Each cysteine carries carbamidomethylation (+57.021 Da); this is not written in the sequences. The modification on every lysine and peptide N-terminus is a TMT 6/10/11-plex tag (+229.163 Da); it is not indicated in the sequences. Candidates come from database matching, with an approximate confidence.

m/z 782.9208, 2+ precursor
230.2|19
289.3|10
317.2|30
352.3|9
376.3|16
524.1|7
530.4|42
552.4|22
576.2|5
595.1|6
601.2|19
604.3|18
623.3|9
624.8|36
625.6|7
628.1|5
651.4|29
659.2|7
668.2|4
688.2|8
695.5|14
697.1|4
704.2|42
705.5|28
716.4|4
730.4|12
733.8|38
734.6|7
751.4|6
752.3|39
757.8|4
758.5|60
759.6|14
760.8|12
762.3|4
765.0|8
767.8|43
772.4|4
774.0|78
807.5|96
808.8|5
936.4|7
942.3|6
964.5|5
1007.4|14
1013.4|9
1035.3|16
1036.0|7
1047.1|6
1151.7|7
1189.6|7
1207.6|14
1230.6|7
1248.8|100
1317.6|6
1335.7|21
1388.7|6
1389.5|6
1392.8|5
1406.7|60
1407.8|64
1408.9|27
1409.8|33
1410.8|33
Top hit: unidentified
Neutral mass: 1563.827 Da

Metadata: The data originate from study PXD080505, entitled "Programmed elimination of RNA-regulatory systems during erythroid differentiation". The study's record names Homo sapiens and Mus musculus. Sample conditions: material: sorted blood reticulocytes; method: TMT multiplexed, SPS-MS3 with FAIMS; fraction: BPRP fraction 11. The digestion used trypsin. Fragmentation = CID. Low-resolution MS/MS; allow 0.5 m/z on fragment masses.